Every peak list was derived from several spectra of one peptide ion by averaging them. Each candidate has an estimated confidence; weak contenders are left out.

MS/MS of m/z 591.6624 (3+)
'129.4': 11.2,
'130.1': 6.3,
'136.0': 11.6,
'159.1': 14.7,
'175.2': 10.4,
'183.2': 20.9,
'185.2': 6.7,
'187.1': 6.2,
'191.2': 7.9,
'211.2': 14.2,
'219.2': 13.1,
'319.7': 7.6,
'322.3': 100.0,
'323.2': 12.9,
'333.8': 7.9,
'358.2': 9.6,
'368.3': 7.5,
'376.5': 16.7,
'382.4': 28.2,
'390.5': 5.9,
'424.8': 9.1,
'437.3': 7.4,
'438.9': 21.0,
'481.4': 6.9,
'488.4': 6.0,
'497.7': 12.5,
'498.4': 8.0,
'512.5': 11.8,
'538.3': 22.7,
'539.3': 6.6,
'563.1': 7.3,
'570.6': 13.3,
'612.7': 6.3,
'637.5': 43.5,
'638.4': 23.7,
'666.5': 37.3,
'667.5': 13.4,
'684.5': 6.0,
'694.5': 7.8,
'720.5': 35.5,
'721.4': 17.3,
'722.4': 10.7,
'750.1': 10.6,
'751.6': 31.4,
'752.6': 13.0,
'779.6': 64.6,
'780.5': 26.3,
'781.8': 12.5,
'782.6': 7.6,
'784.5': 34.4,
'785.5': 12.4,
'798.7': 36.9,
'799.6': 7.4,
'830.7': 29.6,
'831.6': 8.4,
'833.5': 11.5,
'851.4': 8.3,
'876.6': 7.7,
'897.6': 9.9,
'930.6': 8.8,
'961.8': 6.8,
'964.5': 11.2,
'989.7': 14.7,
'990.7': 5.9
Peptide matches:
1. IPLREGLPLM[Oxidation]VTDFR, high
Modified residues: oxidation on M10 | Chemical formula: C80H133N21O22S | Calculated monoisotopic mass: 1771.9655 Da | Intensity explained: 55% | Bond coverage: 11 of 14 | Residues the ladder does not order: L3-G6
Ion assignments:
'129.4': 11.2 (unassigned),
'130.1': 6.3 (unassigned),
'136.0': 11.6 (unassigned),
'159.1': 14.7 (unassigned),
'175.2': 10.4 (y1),
'183.2': 20.9 (a2),
'185.2': 6.7 (unassigned),
'187.1': 6.2 (unassigned),
'191.2': 7.9 (unassigned),
'211.2': 14.2 (b2),
'219.2': 13.1 (y3^2),
'319.7': 7.6 (unassigned),
'322.3': 100.0 (y2),
'323.2': 12.9 (unassigned),
'333.8': 7.9 (b6^2),
'358.2': 9.6 (unassigned),
'368.3': 7.5 (unassigned),
'376.5': 16.7 (unassigned),
'382.4': 28.2 (unassigned),
'390.5': 5.9 (b7^2),
'424.8': 9.1 (unassigned),
'437.3': 7.4 (y3),
'438.9': 21.0 (b8^2),
'481.4': 6.9 (unassigned),
'488.4': 6.0 (unassigned),
'497.7': 12.5 (y8^2),
'498.4': 8.0 (unassigned),
'512.5': 11.8 (unassigned),
'538.3': 22.7 (y4),
'539.3': 6.6 (y4 13C),
'563.1': 7.3 (unassigned),
'570.6': 13.3 (unassigned),
'612.7': 6.3 (unassigned),
'637.5': 43.5 (y5),
'638.4': 23.7 (y5 13C),
'666.5': 37.3 (b6),
'667.5': 13.4 (b6 13C),
'684.5': 6.0 (unassigned),
'694.5': 7.8 (unassigned),
'720.5': 35.5 (unassigned),
'721.4': 17.3 (unassigned),
'722.4': 10.7 (unassigned),
'750.1': 10.6 (unassigned),
'751.6': 31.4 (unassigned),
'752.6': 13.0 (unassigned),
'779.6': 64.6 (b7),
'780.5': 26.3 (b7 13C),
'781.8': 12.5 (unassigned),
'782.6': 7.6 (unassigned),
'784.5': 34.4 (y6),
'785.5': 12.4 (y6 13C),
'798.7': 36.9 (unassigned),
'799.6': 7.4 (unassigned),
'830.7': 29.6 (y14^2),
'831.6': 8.4 (unassigned),
'833.5': 11.5 (unassigned),
'851.4': 8.3 (unassigned),
'876.6': 7.7 (b8),
'897.6': 9.9 (y7),
'930.6': 8.8 (unassigned),
'961.8': 6.8 (unassigned),
'964.5': 11.2 (unassigned),
'989.7': 14.7 (b9),
'990.7': 5.9 (b9 13C)

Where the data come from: Taxon: Zea mays. Fragmentation by HCD. Fragment masses are of low resolution, good to about 0.5 m/z.